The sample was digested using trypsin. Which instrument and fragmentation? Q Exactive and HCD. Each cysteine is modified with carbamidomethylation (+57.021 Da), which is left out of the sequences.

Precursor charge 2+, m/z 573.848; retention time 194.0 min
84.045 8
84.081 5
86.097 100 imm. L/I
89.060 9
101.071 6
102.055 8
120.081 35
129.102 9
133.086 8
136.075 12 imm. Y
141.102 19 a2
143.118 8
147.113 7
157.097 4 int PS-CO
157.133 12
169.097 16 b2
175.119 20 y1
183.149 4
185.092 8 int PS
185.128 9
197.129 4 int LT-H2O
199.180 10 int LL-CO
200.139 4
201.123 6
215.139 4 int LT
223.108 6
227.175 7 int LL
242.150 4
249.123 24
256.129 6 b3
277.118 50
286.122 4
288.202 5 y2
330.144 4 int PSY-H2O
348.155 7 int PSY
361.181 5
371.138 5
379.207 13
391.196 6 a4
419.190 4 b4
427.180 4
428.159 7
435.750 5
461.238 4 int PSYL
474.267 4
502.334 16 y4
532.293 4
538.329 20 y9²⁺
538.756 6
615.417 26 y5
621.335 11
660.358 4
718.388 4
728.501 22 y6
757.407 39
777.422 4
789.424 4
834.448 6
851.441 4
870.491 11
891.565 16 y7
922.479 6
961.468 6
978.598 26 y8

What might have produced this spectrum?
APSYLLTLIR (99%)

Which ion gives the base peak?
The annotation at m/z 86.097 is imm. L/I, which stands for the immonium ion of leucine or isoleucine.